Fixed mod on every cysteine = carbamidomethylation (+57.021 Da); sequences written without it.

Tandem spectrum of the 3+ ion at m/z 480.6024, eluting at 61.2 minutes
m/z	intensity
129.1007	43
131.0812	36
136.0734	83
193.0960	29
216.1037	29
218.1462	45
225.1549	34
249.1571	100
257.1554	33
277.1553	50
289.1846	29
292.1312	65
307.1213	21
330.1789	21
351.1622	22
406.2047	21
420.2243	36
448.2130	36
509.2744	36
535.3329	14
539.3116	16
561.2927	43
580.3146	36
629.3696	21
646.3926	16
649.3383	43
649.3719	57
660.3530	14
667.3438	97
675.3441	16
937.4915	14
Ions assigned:
249.16 a2
667.34 y7
136.07 immonium Y
292.13 AGY internal
277.16 b2
218.15 y2
649.34 y7-H2O
509.27 y5
580.31 y6
289.18 y3
937.49 y11
Top hit: YIILGGGVSAGYAAK
Match confidence: secure
Formula: C67H106N16O19
Theoretical neutral mass: 1438.7820 Da
Error: +2.3 ppm
Backbone bonds with an ion: 7 of 14
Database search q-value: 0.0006
Order not shown by the fragments: Y1-I2, G5-V8, G11-Y12, A14-K15

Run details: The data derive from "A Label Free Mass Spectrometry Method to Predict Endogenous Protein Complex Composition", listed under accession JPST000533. Source organism: Arabidopsis thaliana. Cleavage enzyme: trypsin.